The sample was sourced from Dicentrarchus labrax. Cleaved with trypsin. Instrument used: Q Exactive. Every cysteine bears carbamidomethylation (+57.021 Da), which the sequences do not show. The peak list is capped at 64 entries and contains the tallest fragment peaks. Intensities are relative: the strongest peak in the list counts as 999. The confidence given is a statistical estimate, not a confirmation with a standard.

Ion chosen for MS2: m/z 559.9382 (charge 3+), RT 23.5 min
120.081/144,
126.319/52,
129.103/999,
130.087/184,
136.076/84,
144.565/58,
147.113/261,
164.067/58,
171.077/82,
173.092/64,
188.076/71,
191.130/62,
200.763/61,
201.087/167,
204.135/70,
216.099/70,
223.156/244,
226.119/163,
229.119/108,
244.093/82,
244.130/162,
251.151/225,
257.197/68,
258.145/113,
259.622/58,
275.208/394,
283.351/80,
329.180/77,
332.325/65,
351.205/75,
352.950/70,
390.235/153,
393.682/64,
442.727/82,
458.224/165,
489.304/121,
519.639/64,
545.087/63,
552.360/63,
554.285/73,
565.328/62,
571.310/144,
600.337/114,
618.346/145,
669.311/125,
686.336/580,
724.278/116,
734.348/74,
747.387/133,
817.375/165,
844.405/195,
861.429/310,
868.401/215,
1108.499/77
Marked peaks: 147.113 y1, 275.208 y2, 390.235 y3, 489.304 y4, 618.346 y5, 747.387 y6, 861.429 y7, 258.145 b2, 329.180 b3, 458.224 b4, 571.310 b5, 686.336 b6, 817.375 b7, 129.103 y1-H2O, 130.087 y1-NH3, 257.197 y2-H2O, 600.337 y5-H2O, 844.405 y7-NH3, 554.285 b5-NH3, 669.311 b6-NH3, 173.092 int. EA-CO, 201.087 int. EA, 216.099 int. NE-CO, 229.119 int. ID, 244.093 int. NE, 244.130 int. DK
Ranking:
#1 KEAEIDMNEEVDKK (confidence 0.99)
Modified residues: none | Elemental formula: C69H116N18O28S | Calculated monoisotopic mass: 1676.7927 Da | Precursor error: +0.0 ppm | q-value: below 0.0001 | From protein: Lissencephaly-1 homolog (PAFAH1B1, A0A8C4IQD8) | Protein's organism: Dicentrarchus labrax | Measured neutral mass: 1676.793 Da | Stretches of unproven order: K1-E2